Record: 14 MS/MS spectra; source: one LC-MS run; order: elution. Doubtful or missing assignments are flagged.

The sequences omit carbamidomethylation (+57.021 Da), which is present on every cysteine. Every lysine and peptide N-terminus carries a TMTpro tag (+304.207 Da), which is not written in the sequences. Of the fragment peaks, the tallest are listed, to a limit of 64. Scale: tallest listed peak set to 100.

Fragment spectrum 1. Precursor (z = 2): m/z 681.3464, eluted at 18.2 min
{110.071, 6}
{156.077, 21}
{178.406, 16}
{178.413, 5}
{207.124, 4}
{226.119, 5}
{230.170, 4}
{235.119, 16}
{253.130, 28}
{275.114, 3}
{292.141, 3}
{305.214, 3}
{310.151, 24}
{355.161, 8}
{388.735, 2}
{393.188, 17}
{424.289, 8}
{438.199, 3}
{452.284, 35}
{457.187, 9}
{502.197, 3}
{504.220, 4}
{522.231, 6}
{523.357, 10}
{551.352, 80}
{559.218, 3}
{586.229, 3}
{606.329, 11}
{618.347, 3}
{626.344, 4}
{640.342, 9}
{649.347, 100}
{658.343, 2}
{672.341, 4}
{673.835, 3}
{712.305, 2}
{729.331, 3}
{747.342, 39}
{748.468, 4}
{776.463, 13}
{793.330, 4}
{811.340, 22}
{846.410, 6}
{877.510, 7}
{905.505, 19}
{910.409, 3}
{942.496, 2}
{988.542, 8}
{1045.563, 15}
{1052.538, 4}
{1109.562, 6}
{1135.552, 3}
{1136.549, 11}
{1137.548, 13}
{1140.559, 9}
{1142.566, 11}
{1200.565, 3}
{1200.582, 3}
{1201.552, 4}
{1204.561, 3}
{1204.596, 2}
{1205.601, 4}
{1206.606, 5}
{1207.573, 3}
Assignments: 156.077 y1 +H | 253.130 y2 +P | 310.151 y3 +G | 457.187 y4 +M[Oxidation] | 586.229 y5 +E | 811.340 y7 +PQ | 910.409 y8 +V | 452.284 b1 +F | 551.352 b2 +V | 776.463 b4 +PQ | 905.505 b5 +E | 1052.538 b6 +M[Oxidation] | 1109.562 b7 +G | 1206.606 b8 +P | 235.119 y2-H2O | 292.141 y3-H2O | 393.188 y4-CH4SO | 522.231 y5-CH4SO | 747.342 y7-CH4SO | 793.330 y7-H2O | 846.410 y8-CH4SO | 988.542 b6-CH4SO | 1045.563 b7-CH4SO | 424.289 a1 | 523.357 a2 | 748.468 a4 | 877.510 a5 | 649.347 precursor-CH4SO 2+ | 672.341 precursor-H2O 2+ | 226.119 int PQ | 355.161 int PQE | 502.197 int PQEM[Oxidation] | 559.218 int PQEM[Oxidation]G | 110.071 Imm-H | 305.214 whole tag
Top hit: FVPQEM[Oxidation]GPH, secure, 99%
Theoretical neutral mass: 1360.6770 Da; Error: +0.9 ppm; From protein: Filamin-C (FLNC, Q14315); Taxon: Homo sapiens; Precursor neutral mass: 1360.678 Da; Residues the ladder does not order: P3-Q4

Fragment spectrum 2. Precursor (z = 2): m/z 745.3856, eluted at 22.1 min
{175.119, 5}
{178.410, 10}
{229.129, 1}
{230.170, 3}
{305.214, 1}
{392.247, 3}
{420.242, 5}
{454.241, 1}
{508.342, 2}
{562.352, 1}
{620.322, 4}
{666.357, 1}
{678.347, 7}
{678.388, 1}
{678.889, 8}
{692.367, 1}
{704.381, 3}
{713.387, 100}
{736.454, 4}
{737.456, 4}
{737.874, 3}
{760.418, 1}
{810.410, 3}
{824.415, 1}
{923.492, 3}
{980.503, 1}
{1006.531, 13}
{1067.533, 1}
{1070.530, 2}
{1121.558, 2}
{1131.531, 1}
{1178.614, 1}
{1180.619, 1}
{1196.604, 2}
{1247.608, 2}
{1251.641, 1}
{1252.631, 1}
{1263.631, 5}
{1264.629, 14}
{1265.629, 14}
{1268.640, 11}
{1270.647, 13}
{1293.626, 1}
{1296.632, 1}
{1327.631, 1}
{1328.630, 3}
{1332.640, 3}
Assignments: 175.119 y1 +R | 666.357 y6 | 810.410 y8 +GS | 923.492 y9 +L | 1070.530 y10 +M[Oxidation] | 420.242 b1 +D | 824.415 b5 | 1131.531 b8 +YGS | 229.129 y2-NH3 | 1006.531 y10-CH4SO | 760.418 b5-CH4SO | 980.503 b7-CH4SO | 1067.533 b8-CH4SO | 1180.619 b9-CH4SO | 392.247 a1 | 713.387 precursor-CH4SO 2+ | 305.214 whole tag
Top hit: DM[Oxidation]LGSYGSLAR, probable, 90%
Theoretical neutral mass: 1488.7567 Da; Error: -0.0 ppm; From protein: Proteasome subunit beta type-4 (PSMB4, P28070); Taxon: Homo sapiens; Precursor neutral mass: 1488.757 Da; Residues the ladder does not order: G4-S5, Y6-S8, L9-A10

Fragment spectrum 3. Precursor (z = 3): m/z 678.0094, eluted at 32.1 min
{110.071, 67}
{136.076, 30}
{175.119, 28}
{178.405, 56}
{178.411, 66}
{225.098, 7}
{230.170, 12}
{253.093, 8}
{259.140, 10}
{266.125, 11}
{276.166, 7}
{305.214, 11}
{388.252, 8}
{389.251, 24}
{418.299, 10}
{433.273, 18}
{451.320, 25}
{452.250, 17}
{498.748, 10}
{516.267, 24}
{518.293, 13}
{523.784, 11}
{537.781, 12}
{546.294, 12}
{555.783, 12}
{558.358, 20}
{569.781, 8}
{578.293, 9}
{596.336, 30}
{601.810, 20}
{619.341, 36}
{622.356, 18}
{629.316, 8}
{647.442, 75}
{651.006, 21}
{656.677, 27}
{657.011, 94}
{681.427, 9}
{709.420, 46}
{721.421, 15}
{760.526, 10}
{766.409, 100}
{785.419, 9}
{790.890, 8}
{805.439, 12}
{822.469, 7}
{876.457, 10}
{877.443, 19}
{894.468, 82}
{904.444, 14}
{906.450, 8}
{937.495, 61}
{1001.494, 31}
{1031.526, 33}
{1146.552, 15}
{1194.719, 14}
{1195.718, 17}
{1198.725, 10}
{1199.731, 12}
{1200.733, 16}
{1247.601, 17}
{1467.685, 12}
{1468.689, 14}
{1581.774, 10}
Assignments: 175.119 y1 +R | 276.166 y2 +T | 389.251 y3 +L | 518.293 y4 +E | 619.341 y5 +T | 766.409 y6 +F | 894.468 y7 +Q | 1031.526 y8 +H | 516.267 y8 2+ | 1146.552 y9 +D | 1247.601 y10 +T | 1467.685 y12 +GY | 790.890 y13 2+ +L | 452.250 b1 +M[Oxidation] | 622.356 b3 +LG | 785.419 b4 +Y | 1001.494 b6 +TD | 569.781 b7 2+ +H | 259.140 y2-NH3 | 876.457 y7-H2O | 877.443 y7-NH3 | 558.358 b3-CH4SO | 721.421 b4-CH4SO | 822.469 b5-CH4SO | 937.495 b6-CH4SO | 656.677 precursor-CH4SO 3+ | 225.098 int DH-CO | 253.093 int DH | 266.125 int HQ | 110.071 Imm-H | 136.076 Imm-Y | 305.214 whole tag | 1468.689 y12 isotope
Top hit: M[Oxidation]LGYTDHQFTELTR, secure, 99%
Theoretical neutral mass: 2031.0056 Da; Error: +0.4 ppm; From protein: Citrate synthase, mitochondrial (CS, O75390); Taxon: Homo sapiens; Precursor neutral mass: 2031.006 Da; Residues the ladder does not order: none

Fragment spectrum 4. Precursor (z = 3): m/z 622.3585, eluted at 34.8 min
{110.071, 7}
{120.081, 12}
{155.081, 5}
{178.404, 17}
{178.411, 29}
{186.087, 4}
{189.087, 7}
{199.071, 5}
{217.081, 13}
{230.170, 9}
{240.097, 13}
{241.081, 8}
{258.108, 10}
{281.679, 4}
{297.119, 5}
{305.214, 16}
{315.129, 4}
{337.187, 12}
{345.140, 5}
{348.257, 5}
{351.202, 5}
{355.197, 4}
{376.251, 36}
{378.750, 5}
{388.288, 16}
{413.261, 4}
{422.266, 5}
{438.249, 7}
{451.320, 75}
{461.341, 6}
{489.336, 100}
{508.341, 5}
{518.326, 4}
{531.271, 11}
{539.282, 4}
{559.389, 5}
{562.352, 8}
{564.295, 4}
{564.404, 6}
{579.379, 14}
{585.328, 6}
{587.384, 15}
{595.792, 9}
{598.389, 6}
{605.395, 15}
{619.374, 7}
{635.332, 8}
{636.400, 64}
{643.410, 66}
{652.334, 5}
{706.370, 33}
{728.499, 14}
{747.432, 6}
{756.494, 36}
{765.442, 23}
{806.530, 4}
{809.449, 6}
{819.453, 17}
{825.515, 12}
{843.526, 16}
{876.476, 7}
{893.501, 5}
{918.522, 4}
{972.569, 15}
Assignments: 451.320 y1 +K | 579.379 y2 +Q | 636.400 y3 +G | 765.442 y4 +E | 893.501 y5 +Q | 376.251 b1 +A | 489.336 b2 +L | 643.410 b4 +PG | 756.494 b5 +L | 843.526 b6 +S | 972.569 b7 +E | 562.352 y2-NH3 | 281.679 y2-NH3 2+ | 619.374 y3-NH3 | 747.432 y4-H2O | 876.476 y5-NH3 | 438.249 y5-H2O 2+ | 825.515 b6-H2O | 348.257 a1 | 461.341 a2 | 728.499 a5 | 155.081 int PG | 186.087 int GQ | 189.087 int SE-CO | 199.071 int SE-H2O | 217.081 int SE | 240.097 int EQ-H2O | 258.108 int EQ | 297.119 int QEG-H2O | 315.129 int QEG | 345.140 int SEQ | 355.197 int PGLS | 305.214 whole tag
Top hit: ALPGLSEQEGQK, secure, 99%
Theoretical neutral mass: 1864.0551 Da; Error: -0.8 ppm; From protein: Glypican-1 (GPC1, P35052); Taxon: Homo sapiens; Precursor neutral mass: 1864.054 Da; Residues the ladder does not order: P3-G4

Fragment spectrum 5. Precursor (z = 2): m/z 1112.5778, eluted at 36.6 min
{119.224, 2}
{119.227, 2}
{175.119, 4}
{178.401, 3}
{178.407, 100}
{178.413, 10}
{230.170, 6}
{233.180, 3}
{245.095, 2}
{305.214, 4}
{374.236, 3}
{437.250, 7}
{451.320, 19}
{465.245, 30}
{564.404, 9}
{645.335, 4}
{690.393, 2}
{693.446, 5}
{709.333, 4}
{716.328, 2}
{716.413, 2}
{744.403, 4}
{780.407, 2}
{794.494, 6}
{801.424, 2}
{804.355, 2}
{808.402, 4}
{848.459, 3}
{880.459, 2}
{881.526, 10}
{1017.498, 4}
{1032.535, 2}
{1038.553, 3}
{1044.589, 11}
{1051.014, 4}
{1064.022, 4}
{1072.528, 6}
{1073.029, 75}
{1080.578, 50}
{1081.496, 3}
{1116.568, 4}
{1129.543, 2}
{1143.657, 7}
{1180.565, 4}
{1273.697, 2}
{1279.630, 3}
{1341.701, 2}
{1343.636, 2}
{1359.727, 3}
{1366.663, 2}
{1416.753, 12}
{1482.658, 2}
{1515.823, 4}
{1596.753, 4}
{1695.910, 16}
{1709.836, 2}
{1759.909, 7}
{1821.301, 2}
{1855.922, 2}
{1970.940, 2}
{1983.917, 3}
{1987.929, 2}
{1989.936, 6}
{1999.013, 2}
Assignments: 451.320 y1 +K | 564.404 y2 +I | 693.446 y3 +E | 794.494 y4 +T | 881.526 y5 +S | 1044.589 y6 +Y | 1143.657 y7 +V | 1359.727 y9 +SE | 1416.753 y10 +G | 1515.823 y11 +V | 1759.909 y13 +PM[Oxidation] | 880.459 y13 2+ | 465.245 b1 +C | 709.333 b3 +PM[Oxidation] | 808.402 b4 +V | 1081.496 b7 +GSE | 1180.565 b8 +V | 1343.636 b9 +Y | 1695.910 y13-CH4SO | 848.459 y13-CH4SO 2+ | 645.335 b3-CH4SO | 744.403 b4-CH4SO | 801.424 b5-CH4SO | 1017.498 b7-CH4SO | 1116.568 b8-CH4SO | 1279.630 b9-CH4SO | 1366.663 b10-CH4SO | 1596.753 b12-CH4SO | 1709.836 b13-CH4SO | 437.250 a1 | 780.407 a4 | 1080.578 precursor-CH4SO 2+ | 305.214 whole tag
Top hit: CPM[Oxidation]VGSEVYSTEIK, probable, 95%
Theoretical neutral mass: 2223.1412 Da; Error: -0.1 ppm; From protein: RuvB-like 1 (RUVBL1, Q9Y265); Taxon: Homo sapiens; Precursor neutral mass: 2223.141 Da; Residues the ladder does not order: P2-M3, S6-E7

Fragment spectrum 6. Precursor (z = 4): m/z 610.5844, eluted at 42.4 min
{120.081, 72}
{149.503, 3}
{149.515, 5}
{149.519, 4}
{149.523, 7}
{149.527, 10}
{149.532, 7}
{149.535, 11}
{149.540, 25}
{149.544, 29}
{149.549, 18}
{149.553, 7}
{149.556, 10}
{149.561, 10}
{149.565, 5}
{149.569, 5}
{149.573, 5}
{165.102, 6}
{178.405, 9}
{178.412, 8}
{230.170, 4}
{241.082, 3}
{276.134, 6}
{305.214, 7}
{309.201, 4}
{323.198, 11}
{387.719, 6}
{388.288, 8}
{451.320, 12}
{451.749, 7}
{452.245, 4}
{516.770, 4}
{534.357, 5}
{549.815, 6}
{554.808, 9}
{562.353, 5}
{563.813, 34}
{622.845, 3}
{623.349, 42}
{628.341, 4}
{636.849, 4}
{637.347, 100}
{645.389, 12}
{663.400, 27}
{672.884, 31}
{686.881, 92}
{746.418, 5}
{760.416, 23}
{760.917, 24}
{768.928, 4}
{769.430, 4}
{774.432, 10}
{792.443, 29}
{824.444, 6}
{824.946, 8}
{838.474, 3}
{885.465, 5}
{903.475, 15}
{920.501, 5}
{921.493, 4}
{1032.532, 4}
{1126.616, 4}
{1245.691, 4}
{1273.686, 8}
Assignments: 451.320 y1 +K | 534.357 y2 +T[Dehydrated] | 663.400 y3 +E | 792.443 y4 +E | 920.501 y5 +Q | 1126.616 b8 | 563.813 b8 2+ | 1273.686 b9 +F | 637.347 b9 2+ | 686.881 b10 2+ +V | 760.416 b11 2+ +F | 824.444 b12 2+ +Q | 645.389 y3-H2O | 323.198 y3-H2O 2+ | 774.432 y4-H2O | 387.719 y4-H2O 2+ | 903.475 y5-NH3 | 451.749 y5-H2O 2+ | 452.245 y5-NH3 2+ | 838.474 b5-NH3 | 554.808 b8-H2O 2+ | 628.341 b9-H2O 2+ | 1245.691 a9 | 276.134 int FQ | 120.081 Imm-F | 305.214 whole tag | 760.917 b11 2+ isotope | 824.946 b12 2+ isotope
Top hit: ERPPAPSSFVFQEET[Dehydrated]K, probable, 85%; alternatively ERPPAPSSFVFQEE[Dehydrated]TK, outside chance, 5%
Theoretical neutral mass: 2438.3091 Da; Error: -0.3 ppm; From protein: A-kinase anchor protein 12 (AKAP12, Q02952); Taxon: Homo sapiens; Precursor neutral mass: 2438.308 Da; Residues the ladder does not order: E1-S8

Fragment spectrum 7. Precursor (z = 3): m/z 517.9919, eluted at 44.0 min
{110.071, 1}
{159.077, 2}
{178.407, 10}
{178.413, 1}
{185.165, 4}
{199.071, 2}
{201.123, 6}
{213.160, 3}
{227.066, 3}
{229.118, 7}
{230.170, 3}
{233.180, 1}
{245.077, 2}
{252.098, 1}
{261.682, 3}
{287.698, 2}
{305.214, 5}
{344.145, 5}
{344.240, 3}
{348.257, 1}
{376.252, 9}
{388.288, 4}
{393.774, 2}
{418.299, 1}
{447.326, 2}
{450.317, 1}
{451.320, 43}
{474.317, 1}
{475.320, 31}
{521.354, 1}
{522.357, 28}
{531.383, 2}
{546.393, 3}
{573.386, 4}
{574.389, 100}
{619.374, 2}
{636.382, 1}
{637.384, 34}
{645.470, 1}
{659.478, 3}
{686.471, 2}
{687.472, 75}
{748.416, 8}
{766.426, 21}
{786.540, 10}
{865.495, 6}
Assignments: 451.320 y1 +K | 522.357 y2 +A | 261.682 y2 2+ | 637.384 y3 +D | 766.426 y4 +E | 865.495 y5 +V | 376.252 b1 +A | 475.320 b2 +V | 574.389 b3 +V | 687.472 b4 +I | 786.540 b5 +V | 619.374 y3-H2O | 748.416 y4-H2O | 348.257 a1 | 447.326 a2 | 546.393 a3 | 659.478 a4 | 185.165 int VI-CO | 201.123 int VE-CO | 213.160 int VI | 227.066 int ED-H2O | 229.118 int VE | 245.077 int ED | 344.145 int VED | 305.214 whole tag
Top hit: AVVIVEDAK, secure, 99%
Theoretical neutral mass: 1550.9529 Da; Error: +0.6 ppm; From protein: Unconventional myosin-Ic (MYO1C, O00159); Taxon: Homo sapiens; Precursor neutral mass: 1550.954 Da; Residues the ladder does not order: none

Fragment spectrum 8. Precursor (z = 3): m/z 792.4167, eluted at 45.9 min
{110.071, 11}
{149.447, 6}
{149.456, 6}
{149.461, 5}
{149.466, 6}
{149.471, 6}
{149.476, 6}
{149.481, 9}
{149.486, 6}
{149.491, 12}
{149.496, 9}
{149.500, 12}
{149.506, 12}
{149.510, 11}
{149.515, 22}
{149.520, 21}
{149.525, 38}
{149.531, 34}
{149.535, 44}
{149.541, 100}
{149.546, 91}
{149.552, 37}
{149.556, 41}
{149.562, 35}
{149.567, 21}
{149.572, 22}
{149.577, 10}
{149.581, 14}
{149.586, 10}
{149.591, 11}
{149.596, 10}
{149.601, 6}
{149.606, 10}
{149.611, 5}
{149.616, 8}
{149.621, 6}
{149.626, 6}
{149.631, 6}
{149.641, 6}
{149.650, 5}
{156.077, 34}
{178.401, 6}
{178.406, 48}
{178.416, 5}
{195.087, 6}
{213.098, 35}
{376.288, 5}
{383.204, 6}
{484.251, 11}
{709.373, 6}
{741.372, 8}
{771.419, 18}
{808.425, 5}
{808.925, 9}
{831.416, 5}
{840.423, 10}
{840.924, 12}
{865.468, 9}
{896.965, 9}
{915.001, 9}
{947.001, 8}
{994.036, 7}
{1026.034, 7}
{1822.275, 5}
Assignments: 156.077 y1 +H | 213.098 y2 +G | 383.204 y4 +GL | 484.251 y5 +T | 741.372 b10 2+ | 840.423 b12 2+ +PT | 896.965 b13 2+ +I | 195.087 y2-H2O | 831.416 b12-H2O 2+ | 376.288 a1 | 110.071 Imm-H | 840.924 b12 2+ isotope
Top hit: VM[Oxidation]DRPGNYVEPTIVTGLGH, favoured, 65%; alternatively VMDRP[Oxidation]GNYVEPTIVTGLGH, outside chance, 10%; alternatively anything else, outside chance, 25%
Precursor neutral mass: 2374.228 Da

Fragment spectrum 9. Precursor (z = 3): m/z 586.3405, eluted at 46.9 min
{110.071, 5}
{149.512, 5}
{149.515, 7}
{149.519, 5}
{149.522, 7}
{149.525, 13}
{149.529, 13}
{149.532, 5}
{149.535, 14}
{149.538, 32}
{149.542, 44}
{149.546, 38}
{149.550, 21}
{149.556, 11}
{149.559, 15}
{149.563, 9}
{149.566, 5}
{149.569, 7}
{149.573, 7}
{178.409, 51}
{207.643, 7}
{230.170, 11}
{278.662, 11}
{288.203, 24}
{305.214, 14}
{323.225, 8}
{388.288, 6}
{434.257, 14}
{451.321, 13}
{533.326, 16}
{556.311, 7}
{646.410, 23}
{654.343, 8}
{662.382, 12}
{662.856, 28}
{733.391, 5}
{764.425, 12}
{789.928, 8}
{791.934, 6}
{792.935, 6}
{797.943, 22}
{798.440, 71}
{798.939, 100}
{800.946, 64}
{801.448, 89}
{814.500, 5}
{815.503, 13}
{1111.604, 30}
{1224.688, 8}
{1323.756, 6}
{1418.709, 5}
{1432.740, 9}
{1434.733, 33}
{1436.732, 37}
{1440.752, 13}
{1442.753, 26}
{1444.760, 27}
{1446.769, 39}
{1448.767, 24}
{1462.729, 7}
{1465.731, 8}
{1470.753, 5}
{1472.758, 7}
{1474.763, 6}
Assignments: 451.321 y1 +K | 1111.604 y7 | 556.311 y7 2+ | 1224.688 y8 +L | 1323.756 y9 +V | 662.382 y9 2+ | 434.257 b1 +E | 533.326 b2 +V | 646.410 b3 +L | 814.500 b5 +PA | 305.214 whole tag
Top hit: EVLPALENNK and a sodium ion in place of a proton (+21.982 Da), position not fixed by the fragments, uncertain, 40%; alternatively anything else, uncertain, 60%
Precursor neutral mass: 1756.000 Da

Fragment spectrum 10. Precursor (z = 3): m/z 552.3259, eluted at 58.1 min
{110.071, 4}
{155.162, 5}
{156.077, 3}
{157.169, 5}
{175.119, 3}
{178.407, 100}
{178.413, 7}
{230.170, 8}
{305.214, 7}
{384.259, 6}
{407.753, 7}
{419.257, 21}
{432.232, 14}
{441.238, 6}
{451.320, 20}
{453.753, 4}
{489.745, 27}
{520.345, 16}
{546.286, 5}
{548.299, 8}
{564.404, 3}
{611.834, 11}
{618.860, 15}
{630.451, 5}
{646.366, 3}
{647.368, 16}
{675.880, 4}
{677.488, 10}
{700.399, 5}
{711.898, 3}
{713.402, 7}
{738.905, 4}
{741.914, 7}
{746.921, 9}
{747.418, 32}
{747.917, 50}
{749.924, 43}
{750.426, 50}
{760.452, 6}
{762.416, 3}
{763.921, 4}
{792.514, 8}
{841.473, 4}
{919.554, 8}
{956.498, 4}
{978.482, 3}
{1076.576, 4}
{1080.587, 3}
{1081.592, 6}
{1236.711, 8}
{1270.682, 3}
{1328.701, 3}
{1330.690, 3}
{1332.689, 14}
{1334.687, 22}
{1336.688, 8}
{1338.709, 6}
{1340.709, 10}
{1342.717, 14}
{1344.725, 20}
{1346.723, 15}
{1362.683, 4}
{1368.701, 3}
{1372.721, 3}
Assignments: 451.320 y1 +K | 564.404 y2 +I | 677.488 y3 +L | 792.514 y4 +D | 1236.711 y8 | 618.860 y8 2+ | 419.257 b1 +N | 978.482 b6 | 305.214 whole tag
Top hit: NPPIDDLIK and a sodium ion in place of a proton (+21.982 Da), position not fixed by the fragments, uncertain, 40%; alternatively anything else, uncertain, 60%
Precursor neutral mass: 1653.956 Da

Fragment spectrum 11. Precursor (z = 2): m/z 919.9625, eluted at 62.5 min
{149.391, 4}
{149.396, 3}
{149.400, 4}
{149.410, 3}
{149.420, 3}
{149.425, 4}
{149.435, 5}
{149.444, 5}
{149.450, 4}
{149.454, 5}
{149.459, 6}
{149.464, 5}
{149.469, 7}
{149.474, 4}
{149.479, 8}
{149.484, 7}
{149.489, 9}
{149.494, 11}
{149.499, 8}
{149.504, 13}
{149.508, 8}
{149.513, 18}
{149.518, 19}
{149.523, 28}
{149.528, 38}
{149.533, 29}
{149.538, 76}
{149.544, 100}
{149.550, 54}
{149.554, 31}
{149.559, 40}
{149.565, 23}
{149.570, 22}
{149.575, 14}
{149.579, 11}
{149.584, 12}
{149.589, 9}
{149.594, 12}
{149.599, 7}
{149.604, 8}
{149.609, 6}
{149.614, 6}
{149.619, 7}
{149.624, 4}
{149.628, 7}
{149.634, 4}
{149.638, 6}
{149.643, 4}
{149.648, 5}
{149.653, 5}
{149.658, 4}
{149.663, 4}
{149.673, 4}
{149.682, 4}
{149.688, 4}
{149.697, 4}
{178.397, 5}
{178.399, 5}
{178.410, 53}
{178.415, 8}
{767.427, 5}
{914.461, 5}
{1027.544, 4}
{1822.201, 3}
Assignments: 767.427 b4 | 914.461 b5 +M[Oxidation] | 1027.544 b6 +I
Top hit: YIADM[Oxidation]ISGNGYTTI, uncertain, 40%; alternatively anything else, uncertain, 60%
Precursor neutral mass: 1837.910 Da

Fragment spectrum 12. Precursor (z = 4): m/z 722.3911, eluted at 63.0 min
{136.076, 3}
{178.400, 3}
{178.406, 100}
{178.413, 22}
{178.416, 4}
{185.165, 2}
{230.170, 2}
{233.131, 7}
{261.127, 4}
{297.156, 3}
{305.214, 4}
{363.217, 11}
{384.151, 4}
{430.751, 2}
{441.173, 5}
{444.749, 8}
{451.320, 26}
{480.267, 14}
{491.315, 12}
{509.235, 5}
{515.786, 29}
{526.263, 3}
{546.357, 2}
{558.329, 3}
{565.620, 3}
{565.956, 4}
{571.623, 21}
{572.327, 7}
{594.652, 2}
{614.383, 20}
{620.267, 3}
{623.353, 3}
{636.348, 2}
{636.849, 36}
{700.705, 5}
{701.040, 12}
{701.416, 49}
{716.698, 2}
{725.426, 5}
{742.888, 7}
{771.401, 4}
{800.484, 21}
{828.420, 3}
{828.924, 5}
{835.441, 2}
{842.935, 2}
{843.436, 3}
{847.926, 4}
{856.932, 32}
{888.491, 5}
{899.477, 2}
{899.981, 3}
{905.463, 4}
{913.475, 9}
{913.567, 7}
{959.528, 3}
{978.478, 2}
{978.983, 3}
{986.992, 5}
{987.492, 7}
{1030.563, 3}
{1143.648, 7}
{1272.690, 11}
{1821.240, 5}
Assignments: 451.320 y1 +K | 614.383 y2 +Y | 701.416 y3 +S | 800.484 y4 +V | 913.567 y5 +I | 491.315 b2 +SV | 725.426 b4 +PH | 363.217 b4 2+ | 888.491 b5 +Y | 444.749 b5 2+ | 959.528 b6 +A | 480.267 b6 2+ | 1030.563 b7 +A | 515.786 b7 2+ | 1143.648 b8 +I | 572.327 b8 2+ | 1272.690 b9 +E | 636.849 b9 2+ | 742.888 b11 2+ +PD | 771.401 b12 2+ +G | 828.420 b13 2+ +N | 856.932 b14 2+ +G | 913.475 b15 2+ +L | 986.992 b16 2+ +M[Oxidation] | 847.926 b14-H2O 2+ | 978.478 b16-NH3 2+ | 233.131 int LM[Oxidation]-CO | 261.127 int LM[Oxidation] | 384.151 int PDGN | 441.173 int PDGNG | 136.076 Imm-Y | 305.214 whole tag | 828.924 b13 2+ isotope | 978.983 b16-NH3 2+ isotope | 987.492 b16 2+ isotope
Top hit: SVPHYAAIEPDGNGLM[Oxidation]IVSYK via the M+1 peak, secure, 99%
Theoretical neutral mass: 2884.5290 Da; From protein: NudC domain-containing protein 1 (NUDCD1, Q96RS6); Taxon: Homo sapiens; Precursor neutral mass: 2885.535 Da (M+1 peak); Residues the ladder does not order: S1-V2, P3-H4, P10-D11

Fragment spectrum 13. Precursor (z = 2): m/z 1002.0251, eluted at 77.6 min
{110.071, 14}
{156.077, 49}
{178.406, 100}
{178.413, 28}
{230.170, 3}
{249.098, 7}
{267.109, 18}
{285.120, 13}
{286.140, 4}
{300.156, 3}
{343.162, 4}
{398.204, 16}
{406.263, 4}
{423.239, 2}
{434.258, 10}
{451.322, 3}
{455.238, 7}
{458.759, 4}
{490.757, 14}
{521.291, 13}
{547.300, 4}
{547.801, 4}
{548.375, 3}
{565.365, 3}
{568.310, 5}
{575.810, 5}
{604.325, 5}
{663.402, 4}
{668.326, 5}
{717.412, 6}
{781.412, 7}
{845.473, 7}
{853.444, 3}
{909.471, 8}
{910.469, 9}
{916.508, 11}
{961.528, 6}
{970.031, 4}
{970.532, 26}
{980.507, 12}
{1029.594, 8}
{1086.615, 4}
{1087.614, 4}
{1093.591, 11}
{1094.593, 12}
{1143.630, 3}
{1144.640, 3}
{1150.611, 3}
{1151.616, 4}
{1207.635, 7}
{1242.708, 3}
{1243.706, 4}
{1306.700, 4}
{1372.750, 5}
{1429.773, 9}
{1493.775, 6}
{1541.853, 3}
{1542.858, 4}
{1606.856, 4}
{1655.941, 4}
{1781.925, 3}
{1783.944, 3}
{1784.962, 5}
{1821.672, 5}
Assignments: 156.077 y1 +H | 285.120 y2 +E | 398.204 y3 +L | 568.310 y5 +GI | 853.444 y8 +GVE | 910.469 y9 +G | 1094.593 y11 +AL | 547.801 y11 2+ | 406.263 b1 +T | 521.291 b2 +D | 668.326 b3 +M[Oxidation] | 781.412 b4 +I | 909.471 b5 +Q | 980.507 b6 +A | 1093.591 b7 +L | 1150.611 b8 +G | 1207.635 b9 +G | 1306.700 b10 +V | 267.109 y2-H2O | 604.325 b3-CH4SO | 717.412 b4-CH4SO | 845.473 b5-CH4SO | 916.508 b6-CH4SO | 1029.594 b7-CH4SO | 1086.615 b8-CH4SO | 1143.630 b9-CH4SO | 1242.708 b10-CH4SO | 1541.853 b13-CH4SO | 970.031 precursor-CH4SO 2+ | 286.140 int GVE | 300.156 int EGI | 343.162 int GGVE | 110.071 Imm-H | 1087.614 b8-CH4SO isotope | 1144.640 b9-CH4SO isotope | 1151.616 b8 isotope | 1243.706 b10-CH4SO isotope | 1542.858 b13-CH4SO isotope
Top hit: TDM[Oxidation]IQALGGVEGILEH, secure, 99%
Theoretical neutral mass: 2002.0366 Da; Error: -0.5 ppm; From protein: Pre-mRNA-processing-splicing factor 8 (PRPF8, Q6P2Q9); Taxon: Homo sapiens; Precursor neutral mass: 2002.036 Da; Residues the ladder does not order: G12-I13

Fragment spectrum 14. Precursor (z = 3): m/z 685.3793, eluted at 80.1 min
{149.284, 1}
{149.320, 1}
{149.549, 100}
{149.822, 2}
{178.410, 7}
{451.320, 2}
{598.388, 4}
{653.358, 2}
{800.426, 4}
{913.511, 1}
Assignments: 451.320 y1 +K | 598.388 y2 +F | 653.358 b4 | 800.426 b5 +F | 913.511 b6 +I
Top hit: SGFGFINSENVFK, probable, 90%
Theoretical neutral mass: 2053.1130 Da; Error: +1.5 ppm; From protein: Replication factor C subunit 2 (RFC2, P35250); Taxon: Homo sapiens; Precursor neutral mass: 2053.116 Da; Residues the ladder does not order: S1-G4, N7-V11

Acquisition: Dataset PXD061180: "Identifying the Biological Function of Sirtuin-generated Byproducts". Species of origin: Homo sapiens. Sample conditions: strain: HCT116; material: cell lysate; extract: soluble fraction after 48-58 °C heat gradient; multiplexed treatments: water control, O-acetyl-ADP-ribose, ADP-ribose, nicotinamide, NAD, AMP (1 mM each). The proteins were cleaved with trypsin. The fragmentation method was HCD, and the measurements were made on Orbitrap Fusion Lumos.